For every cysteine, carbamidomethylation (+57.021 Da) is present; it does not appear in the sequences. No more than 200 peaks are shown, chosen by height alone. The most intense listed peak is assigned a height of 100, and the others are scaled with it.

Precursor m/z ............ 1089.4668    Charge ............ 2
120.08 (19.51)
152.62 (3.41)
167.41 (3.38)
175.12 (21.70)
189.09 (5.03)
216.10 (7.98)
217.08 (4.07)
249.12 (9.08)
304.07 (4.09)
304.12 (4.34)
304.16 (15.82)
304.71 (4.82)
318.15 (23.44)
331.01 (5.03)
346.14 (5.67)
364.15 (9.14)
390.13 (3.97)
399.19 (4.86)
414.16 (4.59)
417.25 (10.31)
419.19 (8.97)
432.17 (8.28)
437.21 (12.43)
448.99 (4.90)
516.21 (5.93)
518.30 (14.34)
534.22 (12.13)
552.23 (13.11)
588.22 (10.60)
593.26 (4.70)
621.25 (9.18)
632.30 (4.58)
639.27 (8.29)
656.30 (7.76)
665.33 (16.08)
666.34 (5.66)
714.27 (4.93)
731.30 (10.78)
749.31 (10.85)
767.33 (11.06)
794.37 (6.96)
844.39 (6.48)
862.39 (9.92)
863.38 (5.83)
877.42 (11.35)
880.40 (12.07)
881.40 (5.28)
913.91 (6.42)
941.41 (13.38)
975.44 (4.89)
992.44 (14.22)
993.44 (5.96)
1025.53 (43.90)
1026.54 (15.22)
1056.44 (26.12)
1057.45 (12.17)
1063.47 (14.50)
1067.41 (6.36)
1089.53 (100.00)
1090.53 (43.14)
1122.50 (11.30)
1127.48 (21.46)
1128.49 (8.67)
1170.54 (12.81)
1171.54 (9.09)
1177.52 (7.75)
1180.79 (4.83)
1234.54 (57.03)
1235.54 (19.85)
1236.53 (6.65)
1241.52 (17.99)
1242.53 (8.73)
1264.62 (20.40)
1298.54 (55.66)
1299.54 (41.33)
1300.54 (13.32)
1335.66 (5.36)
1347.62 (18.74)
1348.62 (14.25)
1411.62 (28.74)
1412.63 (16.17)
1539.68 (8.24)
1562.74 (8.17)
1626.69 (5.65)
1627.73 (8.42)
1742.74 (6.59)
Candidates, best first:
* STFTDSQLGNADM[Oxidation]EM[Oxidation]TLER | 0.99
Molecular formula: C87H140N24O37S2 | Theoretical neutral mass: 2176.9253 Da | Source protein: Plakophilin-2 (PKP2, Q99959) | Neutral mass: 2176.919 Da | Order not shown by the fragments: S1-T2, F3-T4
Identified fragments: 120.08 is immonium F, 175.12 is y1, 189.09 is b2, 216.10 is SQ internal, 217.08 is TD internal, 249.12 is TF internal, 304.16 is y2, 318.15 is b3-18, 417.25 is y3, 419.19 is b4-18, 432.17 is TDSQ internal, 437.21 is b4, 518.30 is y4, 534.22 is b5-18, 552.23 is b5, 621.25 is y10^2, 639.27 is b6, 665.33 is y5, 666.34 is y5+i, 749.31 is b7-18, 767.33 is b7, 794.37 is y6, 862.39 is b8-18, 863.38 is b8-17, 880.40 is b8, 881.40 is b8+i, 941.41 is y7, 992.44 is y8-64, 993.44 is y8-64+i, 1056.44 is y8, 1063.47 is y9-64, 1122.50 is b11, 1127.48 is y9, 1177.52 is y10-64, 1234.54 is y11-64, 1235.54 is y11-64+i, 1241.52 is y10, 1242.53 is y10+i, 1298.54 is y11, 1299.54 is y11+i, 1300.54 is y11+2i, 1347.62 is y12-64, 1348.62 is y12-64+i, 1411.62 is y12, 1412.63 is y12+i, 1539.68 is y13, 1626.69 is y14

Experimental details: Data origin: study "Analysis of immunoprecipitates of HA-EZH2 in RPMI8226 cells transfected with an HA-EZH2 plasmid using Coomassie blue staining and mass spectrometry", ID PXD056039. The origin of the sample is Homo sapiens. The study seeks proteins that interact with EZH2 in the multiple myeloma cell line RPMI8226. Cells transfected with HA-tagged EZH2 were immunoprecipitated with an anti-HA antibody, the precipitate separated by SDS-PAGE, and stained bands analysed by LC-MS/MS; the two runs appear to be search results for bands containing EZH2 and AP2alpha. Sample details: strain: RPMI8226; material: myeloma cell line immunoprecipitate; genotype: transfected with HA-EZH2 plasmid; treatment: anti-HA immunoprecipitation (bait HA-EZH2); extract: anti-HA immunoprecipitate, SDS-PAGE gel band, trypsin digest. The peptides come from proteins digested with trypsin. Acquired on LTQ Orbitrap with HCD.